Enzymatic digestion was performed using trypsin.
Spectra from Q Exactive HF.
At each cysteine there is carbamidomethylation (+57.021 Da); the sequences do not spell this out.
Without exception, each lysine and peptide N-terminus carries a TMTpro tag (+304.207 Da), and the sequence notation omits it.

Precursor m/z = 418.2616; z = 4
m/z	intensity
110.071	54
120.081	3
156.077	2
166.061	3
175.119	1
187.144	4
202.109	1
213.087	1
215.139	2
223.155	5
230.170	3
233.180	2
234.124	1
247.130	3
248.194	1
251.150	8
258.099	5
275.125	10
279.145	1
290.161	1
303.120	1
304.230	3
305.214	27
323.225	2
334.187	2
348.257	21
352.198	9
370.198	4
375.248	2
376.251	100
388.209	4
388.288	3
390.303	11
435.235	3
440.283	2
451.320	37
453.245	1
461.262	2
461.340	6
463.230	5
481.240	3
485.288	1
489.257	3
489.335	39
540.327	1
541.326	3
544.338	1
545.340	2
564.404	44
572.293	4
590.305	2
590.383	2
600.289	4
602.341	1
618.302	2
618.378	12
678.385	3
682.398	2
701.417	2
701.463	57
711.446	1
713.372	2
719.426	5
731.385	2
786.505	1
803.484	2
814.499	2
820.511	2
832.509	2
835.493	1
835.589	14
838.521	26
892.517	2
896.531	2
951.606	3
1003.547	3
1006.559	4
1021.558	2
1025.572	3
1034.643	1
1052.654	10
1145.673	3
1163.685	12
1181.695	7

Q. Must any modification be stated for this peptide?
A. Modifications to report: none.

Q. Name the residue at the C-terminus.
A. Residue: lysine (K).

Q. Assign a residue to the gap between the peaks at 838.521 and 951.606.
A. The gap equals 113.085 and corresponds to leucine or isoleucine (L/I), which has a residue mass of 113.084.

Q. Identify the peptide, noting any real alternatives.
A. ALETIHHLK (99%)

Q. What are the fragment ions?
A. 110.07 is H immonium, 187.14 is int(TI-CO), 215.14 is int(TI), 223.16 is int(IH-CO), 247.13 is int(HH-CO), 251.15 is int(IH), 275.13 is int(HH), 305.21 is tag ion, 334.19 is int(TIH-H2O), 348.26 is a1, 352.20 is int(TIH), 376.25 is b1, 388.21 is int(IHH), 451.32 is y1, 461.34 is a2, 481.24 is int(ETIH), 485.29 is b6++, 489.26 is int(TIHH), 489.34 is b2, 564.40 is y2, 590.38 is a3, 618.38 is b3, 701.42 is b4-H2O, 701.46 is y3, 719.43 is b4, 814.50 is b5-H2O, 820.51 is y4-H2O, 832.51 is b5, 838.52 is y4, 951.61 is y5, 1034.64 is y6-H2O, 1052.65 is y6, 1163.69 is y7-H2O, 1181.70 is y7

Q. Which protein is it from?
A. Dmx-like 2 (Dmxl2, F1M3W5), residues 308 to 316; the same sequence is also encoded elsewhere (other genes: 1).

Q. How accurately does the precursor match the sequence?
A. Calc. m/z 418.2616, error 0.0 ppm.

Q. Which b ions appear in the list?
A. b1, b2, b3, b4, b5 and b6.

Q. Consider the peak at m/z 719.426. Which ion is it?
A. The peak at m/z 719.426 is b4: the first 4 residues (ALET), charge 1+.